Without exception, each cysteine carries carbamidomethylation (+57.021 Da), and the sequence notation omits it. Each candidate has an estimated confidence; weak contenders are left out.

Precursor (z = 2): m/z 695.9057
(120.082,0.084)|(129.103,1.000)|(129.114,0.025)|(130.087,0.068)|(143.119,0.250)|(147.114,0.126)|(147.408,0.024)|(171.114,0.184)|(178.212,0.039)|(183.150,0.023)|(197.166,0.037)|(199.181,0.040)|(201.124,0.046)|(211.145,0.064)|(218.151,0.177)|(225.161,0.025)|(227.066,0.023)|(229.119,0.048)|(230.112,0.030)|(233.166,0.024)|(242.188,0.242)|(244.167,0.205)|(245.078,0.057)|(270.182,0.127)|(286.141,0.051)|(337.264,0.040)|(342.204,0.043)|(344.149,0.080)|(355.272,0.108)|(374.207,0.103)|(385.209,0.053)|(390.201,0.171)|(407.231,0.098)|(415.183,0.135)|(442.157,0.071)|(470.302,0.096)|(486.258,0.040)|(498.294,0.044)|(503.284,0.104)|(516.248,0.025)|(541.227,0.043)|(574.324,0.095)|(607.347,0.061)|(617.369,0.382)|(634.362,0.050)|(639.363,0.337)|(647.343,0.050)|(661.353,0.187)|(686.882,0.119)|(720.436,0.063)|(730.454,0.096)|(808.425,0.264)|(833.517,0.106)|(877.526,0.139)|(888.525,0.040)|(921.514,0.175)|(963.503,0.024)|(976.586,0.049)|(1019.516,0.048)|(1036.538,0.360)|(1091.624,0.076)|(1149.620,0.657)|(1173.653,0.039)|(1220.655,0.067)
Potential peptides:
1) IKLDLFSALGDAK [near certain, 99%]
Formula: C64H107N15O19; Calculated monoisotopic mass: 1389.7868 Da; Mass error: +7.2 ppm; Bonds covered: 11 of 12; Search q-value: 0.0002; Precursor neutral mass: 1389.797 Da; Stretches of unproven order: G10-D11
Peak identities: 129.103 [y1-H2O], 1149.620 [y11], 1036.538 [y10], 639.363 [y12^2], 808.425 [y8], 143.119 [int. LG-CO], 242.188 [b2], 661.353 [y7], 171.114 [int. LG], 218.151 [y2], 921.514 [y9], 390.201 [y4], 147.114 [y1], 355.272 [b3], 503.284 [y5], 730.454 [b6], 470.302 [b4], 574.324 [y6], 120.082 [Imm-F], 130.087 [y1-NH3], 286.141 [int. LGD], 1019.516 [y10-NH3], 229.119 [int. LD], 201.124 [y2-NH3], 342.204 [int. LDL], 337.264 [b3-H2O], 486.258 [y5-NH3], 888.525 [b8], 1173.653 [b11], 225.161 [b2-NH3]

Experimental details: Experimental condition: run type: standard; material: synthetic tryptic peptide pool. Acquired on Orbitrap Fusion ETD with HCD. Sample: chemically synthesised peptides.